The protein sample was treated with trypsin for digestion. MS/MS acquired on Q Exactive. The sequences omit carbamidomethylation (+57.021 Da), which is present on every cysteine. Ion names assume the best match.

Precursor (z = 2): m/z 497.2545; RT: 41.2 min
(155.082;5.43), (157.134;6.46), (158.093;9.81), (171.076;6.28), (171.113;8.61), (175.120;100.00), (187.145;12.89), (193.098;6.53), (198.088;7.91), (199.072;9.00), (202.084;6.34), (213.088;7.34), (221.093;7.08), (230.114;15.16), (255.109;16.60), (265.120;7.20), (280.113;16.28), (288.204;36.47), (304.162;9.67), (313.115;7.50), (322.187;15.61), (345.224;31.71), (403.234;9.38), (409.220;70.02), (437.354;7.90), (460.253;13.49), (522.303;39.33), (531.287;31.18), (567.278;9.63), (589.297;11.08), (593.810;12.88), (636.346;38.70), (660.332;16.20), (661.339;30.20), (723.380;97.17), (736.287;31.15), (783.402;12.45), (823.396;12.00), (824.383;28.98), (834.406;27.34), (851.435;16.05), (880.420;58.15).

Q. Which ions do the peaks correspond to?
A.
175.120	y1
304.162	y2
403.234	y3
531.287	y4
660.332	y5
823.396	y6
880.420	y7
171.113	b2
158.093	y1-NH3

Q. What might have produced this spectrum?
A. {"LGYEQVER": 0.99}
Likely interfering peptide: GSQSNLSFR (2+), giving y2 322.187, y3 409.220, y4 522.303, y5 636.346, y6 723.380, y7 851.435